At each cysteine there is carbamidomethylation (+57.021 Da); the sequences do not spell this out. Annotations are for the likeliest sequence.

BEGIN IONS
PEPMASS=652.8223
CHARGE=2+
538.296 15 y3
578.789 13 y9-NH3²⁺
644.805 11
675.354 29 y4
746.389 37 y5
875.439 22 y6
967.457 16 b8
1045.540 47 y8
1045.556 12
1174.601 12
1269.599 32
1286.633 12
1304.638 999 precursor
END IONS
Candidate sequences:
1. MQGLEAHK[+72.0211]YR, 40%

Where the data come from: Material from Mus musculus was analysed. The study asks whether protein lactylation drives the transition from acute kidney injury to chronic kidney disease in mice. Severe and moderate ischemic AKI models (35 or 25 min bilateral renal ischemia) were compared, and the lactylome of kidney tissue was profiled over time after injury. Sample details: material: kidney. The digesting enzyme was trypsin. Instrument = timsTOF Pro. Fragments with a clear isotope pattern were recalculated as singly charged ions.